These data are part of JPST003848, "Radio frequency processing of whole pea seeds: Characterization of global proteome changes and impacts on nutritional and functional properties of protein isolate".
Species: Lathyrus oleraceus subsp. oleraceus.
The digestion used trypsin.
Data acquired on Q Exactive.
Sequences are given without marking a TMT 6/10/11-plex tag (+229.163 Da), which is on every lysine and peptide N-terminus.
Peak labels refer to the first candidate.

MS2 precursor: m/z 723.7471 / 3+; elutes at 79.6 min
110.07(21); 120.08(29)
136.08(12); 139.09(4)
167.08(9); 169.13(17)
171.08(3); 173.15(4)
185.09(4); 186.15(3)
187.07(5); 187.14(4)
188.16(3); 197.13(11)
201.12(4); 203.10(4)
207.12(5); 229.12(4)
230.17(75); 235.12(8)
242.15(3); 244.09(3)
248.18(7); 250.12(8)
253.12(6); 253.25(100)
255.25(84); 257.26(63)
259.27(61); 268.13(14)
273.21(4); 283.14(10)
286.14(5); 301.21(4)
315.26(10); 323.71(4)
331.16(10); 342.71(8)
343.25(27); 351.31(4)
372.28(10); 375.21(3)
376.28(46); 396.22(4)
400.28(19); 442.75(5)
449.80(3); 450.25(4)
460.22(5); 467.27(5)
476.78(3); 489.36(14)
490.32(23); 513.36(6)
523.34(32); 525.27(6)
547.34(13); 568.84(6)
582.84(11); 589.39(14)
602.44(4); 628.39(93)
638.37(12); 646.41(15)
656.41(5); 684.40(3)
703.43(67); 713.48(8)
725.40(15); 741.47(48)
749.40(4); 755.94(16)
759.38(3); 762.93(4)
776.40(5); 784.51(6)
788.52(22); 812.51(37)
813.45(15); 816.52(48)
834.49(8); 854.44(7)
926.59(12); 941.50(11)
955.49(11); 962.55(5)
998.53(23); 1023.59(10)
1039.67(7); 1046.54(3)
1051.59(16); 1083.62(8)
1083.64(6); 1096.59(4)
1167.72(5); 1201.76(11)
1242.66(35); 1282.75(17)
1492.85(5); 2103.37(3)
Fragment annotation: 120.08 (immonium F); 230.17 (intact tag); 268.13 (int PST-H2O); 286.14 (int PST); 315.26 (a1); 343.25 (b1); 376.28 (y1); 490.32 (b2); 523.34 (y2); 589.39 (b3); 638.37 (y3); 646.41 (b4); 703.43 (b5); 725.40 (y4); 788.52 (a6); 816.52 (b6); 854.44 (y5); 955.49 (y6); 1083.64 (b9-H2O)
Match: IFVGGLPSTITESDFK (confidence 99%)
Monoisotopic mass: 2168.2135 Da
From protein: RRM domain-containing protein (KIW84_054807, A0A9D4WU20)
Stretches of unproven order: P7-I10